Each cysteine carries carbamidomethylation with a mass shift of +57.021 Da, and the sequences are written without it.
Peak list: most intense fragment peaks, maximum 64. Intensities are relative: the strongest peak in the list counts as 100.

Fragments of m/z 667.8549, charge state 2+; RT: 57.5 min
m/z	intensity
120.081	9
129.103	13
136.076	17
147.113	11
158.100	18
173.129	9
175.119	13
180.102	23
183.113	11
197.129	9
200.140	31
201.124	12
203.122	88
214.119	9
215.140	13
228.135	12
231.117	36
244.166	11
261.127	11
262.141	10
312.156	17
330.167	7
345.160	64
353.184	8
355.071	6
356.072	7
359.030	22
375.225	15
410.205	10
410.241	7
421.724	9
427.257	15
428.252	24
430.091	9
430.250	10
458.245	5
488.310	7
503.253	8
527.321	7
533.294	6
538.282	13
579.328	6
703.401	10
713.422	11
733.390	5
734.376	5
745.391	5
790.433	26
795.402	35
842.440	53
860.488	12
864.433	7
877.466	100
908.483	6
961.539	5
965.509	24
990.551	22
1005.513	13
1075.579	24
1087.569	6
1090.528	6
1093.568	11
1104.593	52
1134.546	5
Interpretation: MVNISSSQILDK
Certainty: 99%
Calculated monoisotopic mass: 1333.6912 Da
Matched intensity: 51%
Backbone bonds with an ion: 9 of 11
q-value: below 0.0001
Precursor neutral mass: 1333.695 Da
Residues whose order the peaks leave open: M1-V2, S7-Q8
Peak assignments:
877.466 → y8
203.122 → a2
345.160 → b3
1104.593 → y10
231.117 → b2
200.140 → int. NI-CO
790.433 → y7
990.551 → y9
375.225 → y3
129.103 → y1-H2O
201.124 → int. IS
228.135 → int. NI
183.113 → int. IS-H2O
147.113 → y1
262.141 → y2
430.250 → a4
703.401 → y6
173.129 → int. IS-CO
214.119 → int. VN
488.310 → y4
1087.569 → y10-NH3
458.245 → b4

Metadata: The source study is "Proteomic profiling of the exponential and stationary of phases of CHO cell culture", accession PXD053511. Source species: Cricetulus griseus. Sample details: strain: CHO-K1GS (non-antibody producing); material: cell pellet; medium: CD FortiCHO with 4 mM L-glutamine; treatment: cycloheximide before harvest; dose: 100 µg/ml for 5 min; time: 96 h (exponential phase). Digestion was done with trypsin. Setup: Orbitrap Eclipse, HCD.